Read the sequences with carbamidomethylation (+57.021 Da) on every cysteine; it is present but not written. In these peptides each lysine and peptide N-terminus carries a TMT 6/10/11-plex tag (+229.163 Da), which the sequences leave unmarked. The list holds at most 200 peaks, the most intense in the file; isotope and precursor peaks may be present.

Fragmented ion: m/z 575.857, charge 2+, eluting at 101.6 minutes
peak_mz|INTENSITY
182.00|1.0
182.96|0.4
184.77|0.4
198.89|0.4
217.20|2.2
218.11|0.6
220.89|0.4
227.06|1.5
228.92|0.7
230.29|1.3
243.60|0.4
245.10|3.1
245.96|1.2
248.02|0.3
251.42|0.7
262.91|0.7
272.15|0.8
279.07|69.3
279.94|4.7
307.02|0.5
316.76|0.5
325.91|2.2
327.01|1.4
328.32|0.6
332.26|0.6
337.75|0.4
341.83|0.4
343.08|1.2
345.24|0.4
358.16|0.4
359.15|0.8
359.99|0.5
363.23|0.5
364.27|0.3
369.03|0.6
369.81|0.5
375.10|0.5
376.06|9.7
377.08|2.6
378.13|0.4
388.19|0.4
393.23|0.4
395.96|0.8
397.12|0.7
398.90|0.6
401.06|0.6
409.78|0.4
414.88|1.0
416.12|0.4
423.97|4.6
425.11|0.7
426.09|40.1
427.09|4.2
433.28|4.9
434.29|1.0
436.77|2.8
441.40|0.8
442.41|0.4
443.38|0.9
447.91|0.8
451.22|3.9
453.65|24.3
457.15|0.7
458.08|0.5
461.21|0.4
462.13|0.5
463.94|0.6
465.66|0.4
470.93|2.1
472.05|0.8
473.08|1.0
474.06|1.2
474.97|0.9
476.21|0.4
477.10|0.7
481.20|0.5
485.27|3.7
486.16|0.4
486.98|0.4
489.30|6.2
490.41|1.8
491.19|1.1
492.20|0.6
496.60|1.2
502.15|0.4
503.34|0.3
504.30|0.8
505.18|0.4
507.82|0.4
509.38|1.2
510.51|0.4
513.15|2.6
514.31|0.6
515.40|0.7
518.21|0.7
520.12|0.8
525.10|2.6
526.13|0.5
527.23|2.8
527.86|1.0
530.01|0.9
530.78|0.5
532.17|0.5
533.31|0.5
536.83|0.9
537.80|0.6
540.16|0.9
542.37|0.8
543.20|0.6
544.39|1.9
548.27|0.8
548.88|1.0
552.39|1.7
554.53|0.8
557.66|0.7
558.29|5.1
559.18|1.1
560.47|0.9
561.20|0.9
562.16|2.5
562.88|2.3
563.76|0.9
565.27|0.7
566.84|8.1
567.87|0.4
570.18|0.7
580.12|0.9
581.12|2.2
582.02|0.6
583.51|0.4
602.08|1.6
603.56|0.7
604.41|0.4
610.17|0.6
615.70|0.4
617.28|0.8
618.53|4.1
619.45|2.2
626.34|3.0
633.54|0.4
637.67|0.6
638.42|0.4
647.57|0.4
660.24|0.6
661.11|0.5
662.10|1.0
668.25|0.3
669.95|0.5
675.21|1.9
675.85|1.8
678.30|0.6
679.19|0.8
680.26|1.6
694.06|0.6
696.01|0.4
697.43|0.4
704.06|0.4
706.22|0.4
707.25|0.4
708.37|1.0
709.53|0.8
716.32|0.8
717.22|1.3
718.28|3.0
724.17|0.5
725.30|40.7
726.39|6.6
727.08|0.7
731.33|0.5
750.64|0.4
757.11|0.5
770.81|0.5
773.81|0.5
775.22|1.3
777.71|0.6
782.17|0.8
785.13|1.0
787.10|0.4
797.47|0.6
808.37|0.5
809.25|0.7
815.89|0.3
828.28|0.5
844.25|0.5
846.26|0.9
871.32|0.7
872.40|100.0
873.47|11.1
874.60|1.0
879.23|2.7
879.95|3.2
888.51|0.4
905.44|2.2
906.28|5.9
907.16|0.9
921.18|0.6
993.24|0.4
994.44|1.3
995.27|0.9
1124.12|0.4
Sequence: LGLLVFPY, probability 95%
PTMs: only the fixed ones | Source protein: Protein YIF1A (YIF1A, O95070) | Observed mass: 1149.699 Da
Marked peaks: 279.07 -> y2+, 426.09 -> y3+, 427.09 -> y3+ 13C, 485.27 -> a3+, 513.15 -> b3+, 514.31 -> b3+ 13C, 525.10 -> y4+, 526.13 -> y4+ 13C, 566.84 -> precursor-H2O++, 626.34 -> b4+, 725.30 -> b5+, 726.39 -> b5+ 13C, 872.40 -> b6+, 873.47 -> b6+ 13C

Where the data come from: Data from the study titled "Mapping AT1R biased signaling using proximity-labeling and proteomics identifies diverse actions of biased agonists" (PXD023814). The material is from Homo sapiens. The study maps proteins near the angiotensin II type 1 receptor (AT1R) after stimulation with six ligands of different bias (full agonist, partial agonist, G protein-biased and beta-arrestin-biased agonists) at 90 s, 10 min and 60 min, using APEX peroxidase proximity labeling in receptor-overexpressing cells. Biotinylated proteins were enriched and quantified by multiplexed TMT proteomics, with four independent experiments per time point. Conditions of this sample: material: cells (streptavidin-enriched proximity-labeled proteins); genotype: doxycycline-inducible AT1R-APEX overexpression; extract: biotin-streptavidin enrichment; method: TMT multiplexed labeling, Orbitrap. The digesting enzyme was trypsin. Fragmentation technique: CID. The fragment scans are low resolution (about ±0.5 m/z).